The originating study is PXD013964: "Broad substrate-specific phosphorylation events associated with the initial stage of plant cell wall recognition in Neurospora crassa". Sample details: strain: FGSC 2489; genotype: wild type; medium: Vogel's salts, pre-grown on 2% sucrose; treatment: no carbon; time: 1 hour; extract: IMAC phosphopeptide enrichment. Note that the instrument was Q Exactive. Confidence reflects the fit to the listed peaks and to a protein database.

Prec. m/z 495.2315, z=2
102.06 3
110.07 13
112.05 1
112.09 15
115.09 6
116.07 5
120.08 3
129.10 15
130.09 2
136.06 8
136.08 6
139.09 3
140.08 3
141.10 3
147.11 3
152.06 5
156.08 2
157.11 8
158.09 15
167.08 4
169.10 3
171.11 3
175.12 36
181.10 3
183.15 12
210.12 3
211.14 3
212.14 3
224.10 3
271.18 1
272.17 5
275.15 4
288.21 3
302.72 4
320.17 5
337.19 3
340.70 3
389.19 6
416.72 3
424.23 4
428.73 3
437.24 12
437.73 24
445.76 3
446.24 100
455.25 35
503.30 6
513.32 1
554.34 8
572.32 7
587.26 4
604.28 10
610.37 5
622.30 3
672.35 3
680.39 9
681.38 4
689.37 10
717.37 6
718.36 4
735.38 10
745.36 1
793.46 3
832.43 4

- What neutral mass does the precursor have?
  In daltons, 988.448, from (m/z − 1.00728) × 2.

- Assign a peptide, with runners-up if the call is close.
  #1 RYS(+79.97)GTGLR, probability 0.98

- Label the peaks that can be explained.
  112.09	R-NH3 immonium
136.08	Y immonium
157.11	y1-H2O
158.09	y1-NH3
171.11	internal-GL
175.12	y1
271.18	y2-NH3
288.21	y2
320.17	b2
389.19	b3-H3PO4
446.24	parent-H3PO4²⁺
503.30	y5
572.32	y6-H3PO4
604.28	b6-H3PO4
717.37	b7-H3PO4
735.38	y7-H3PO4

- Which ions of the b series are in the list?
  b2.